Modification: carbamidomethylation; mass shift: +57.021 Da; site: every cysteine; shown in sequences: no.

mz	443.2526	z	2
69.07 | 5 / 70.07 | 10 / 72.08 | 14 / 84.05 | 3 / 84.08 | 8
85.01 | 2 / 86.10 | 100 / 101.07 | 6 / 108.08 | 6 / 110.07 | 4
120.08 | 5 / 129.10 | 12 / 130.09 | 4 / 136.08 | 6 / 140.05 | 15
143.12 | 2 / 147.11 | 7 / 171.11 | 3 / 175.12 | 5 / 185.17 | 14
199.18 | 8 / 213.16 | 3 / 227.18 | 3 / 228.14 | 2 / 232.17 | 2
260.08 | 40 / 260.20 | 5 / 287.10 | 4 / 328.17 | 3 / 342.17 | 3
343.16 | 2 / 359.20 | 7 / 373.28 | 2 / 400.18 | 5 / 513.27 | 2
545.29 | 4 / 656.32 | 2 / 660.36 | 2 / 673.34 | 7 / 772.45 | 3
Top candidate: IVQWPSR
Confidence: fairly high, 95%
Elemental formula: C41H64N12O10
Explained intensity: 54%
Bonds covered: 4 of 6
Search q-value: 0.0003
Residues the ladder does not order: I1-V2, P5-S6
Ions assigned: 86.10 immonium L/I, 185.17 a2, 72.08 immonium V, 70.07 immonium P, 359.20 y3, 673.34 y5, 101.07 immonium Q, 175.12 y1, 545.29 y4, 328.17 y5-H2O++, 84.05 immonium Q-NH3, 213.16 b2, 342.17 y3-NH3, 656.32 y5-NH3, 228.14 int. VQ
Looks chimeric with: IGNDIIIK, 2+, precursor 443.28. Ions: 147.11 y1, 171.11 b2, 260.20 y2, 373.28 y3, 400.18 b4, 513.27 b5, 772.45 y7

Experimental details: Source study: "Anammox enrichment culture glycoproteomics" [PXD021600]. Organisms in this study: Candidatus Kuenenia stuttgartensis and Candidatus Brocadia sapporoensis. Bead-beating lysis, TCA precipitation, reduction/alkylation, trypsin digestion, HLB desalting, optional ZIC glycopeptide enrichment or in-gel digestion; nanoLC C18 on Q Exactive Plus, DDA top10 (MS2 17K or 140K resolution). Recorded for this sample: material: enrichment culture biomass. The peptides result from digestion with trypsin. Method used for fragmentation: HCD.